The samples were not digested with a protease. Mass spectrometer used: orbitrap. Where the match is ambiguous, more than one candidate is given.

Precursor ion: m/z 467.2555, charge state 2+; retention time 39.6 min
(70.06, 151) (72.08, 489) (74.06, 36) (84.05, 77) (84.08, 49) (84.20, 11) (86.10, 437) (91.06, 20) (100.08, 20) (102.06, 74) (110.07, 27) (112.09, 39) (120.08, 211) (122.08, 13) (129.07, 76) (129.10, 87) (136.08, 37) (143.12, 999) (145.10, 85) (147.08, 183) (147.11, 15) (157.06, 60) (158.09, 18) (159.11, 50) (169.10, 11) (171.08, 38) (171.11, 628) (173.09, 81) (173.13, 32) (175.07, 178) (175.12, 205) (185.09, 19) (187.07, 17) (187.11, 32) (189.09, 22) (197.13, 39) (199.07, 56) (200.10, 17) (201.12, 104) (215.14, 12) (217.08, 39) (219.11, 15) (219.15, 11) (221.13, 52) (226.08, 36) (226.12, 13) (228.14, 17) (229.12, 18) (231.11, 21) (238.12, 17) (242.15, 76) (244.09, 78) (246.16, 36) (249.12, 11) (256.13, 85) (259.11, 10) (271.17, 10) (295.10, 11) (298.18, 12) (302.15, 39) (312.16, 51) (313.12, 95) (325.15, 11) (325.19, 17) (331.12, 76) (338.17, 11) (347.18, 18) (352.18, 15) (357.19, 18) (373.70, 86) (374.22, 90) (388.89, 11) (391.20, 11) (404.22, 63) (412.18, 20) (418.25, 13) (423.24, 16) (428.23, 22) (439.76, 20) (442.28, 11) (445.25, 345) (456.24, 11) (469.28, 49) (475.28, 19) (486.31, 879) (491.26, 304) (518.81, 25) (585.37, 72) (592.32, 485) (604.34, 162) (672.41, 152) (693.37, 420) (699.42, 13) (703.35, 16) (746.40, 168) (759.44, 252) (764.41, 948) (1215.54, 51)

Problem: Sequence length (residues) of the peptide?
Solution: 9 residues long.

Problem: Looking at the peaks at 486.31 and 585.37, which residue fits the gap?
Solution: The gap amounts to 99.06; the matching residue is valine (V) at residue mass 99.07.

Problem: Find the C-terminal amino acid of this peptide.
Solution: R, arginine.

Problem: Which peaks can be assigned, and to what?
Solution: 175.12: y1; 486.31: y4; 585.37: y5; 672.41: y6; 759.44: y7; 175.07: b2; 158.09: y1-NH3; 271.17: y2-NH3; 469.28: y4-NH3; 157.06: b2-H2O; 244.09: b3-H2O; 331.12: b4-H2O; 147.08: a2; 298.18: internal VPT; 70.06: imm. P; 72.08: imm. V; 74.06: imm. T; 86.10: imm. L/I; 112.09: imm. R-NH3

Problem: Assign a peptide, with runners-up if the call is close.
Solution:
  SSSSVPTLR (prob. 99%)

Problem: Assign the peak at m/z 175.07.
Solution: m/z 175.07 is due to b2, that is, the first 2 residues (SS), charge 1+.

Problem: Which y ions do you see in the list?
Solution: y1, y4, y5, y6 and y7.

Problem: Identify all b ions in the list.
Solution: b2.